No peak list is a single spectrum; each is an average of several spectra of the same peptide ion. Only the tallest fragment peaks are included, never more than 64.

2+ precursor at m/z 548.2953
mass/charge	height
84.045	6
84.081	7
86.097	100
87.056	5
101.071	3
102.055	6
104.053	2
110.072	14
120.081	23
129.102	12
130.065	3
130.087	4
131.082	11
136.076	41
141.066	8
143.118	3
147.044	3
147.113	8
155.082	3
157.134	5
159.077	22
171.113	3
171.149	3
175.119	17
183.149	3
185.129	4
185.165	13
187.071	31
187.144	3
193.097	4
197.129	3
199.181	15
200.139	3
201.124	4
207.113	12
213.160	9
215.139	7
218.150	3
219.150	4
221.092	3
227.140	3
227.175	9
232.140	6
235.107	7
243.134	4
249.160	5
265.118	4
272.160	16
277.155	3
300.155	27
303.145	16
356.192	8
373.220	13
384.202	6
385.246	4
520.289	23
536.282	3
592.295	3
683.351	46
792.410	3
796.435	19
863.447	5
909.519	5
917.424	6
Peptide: GELLYFPTR (confident, 99%)
Molecular formula: C52H78N12O14
Monoisotopic mass: 1094.5760 Da
Explained intensity: 66%
Bonds covered: 6 of 8
Order not fixed by the main ion series: G1-E2, P7-T8
Fragment annotation:
84.045: imm(E-H2O)
86.097: imm(L/I)
102.055: imm(E)
120.081: imm(F)
136.076: imm(Y)
159.077: a2+
175.119: y1+
187.071: b2+
199.181: int LL-CO
215.139: int EL-CO
227.175: int LL
243.134: int EL
249.160: int LY-CO
272.160: a3+
277.155: int LY
300.155: b3+
356.192: y3-NH3+
373.220: y3+
520.289: y4+
683.351: y5+
796.435: y6+
909.519: y7+

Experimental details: Species of origin: Escherichia coli. These are HCD spectra.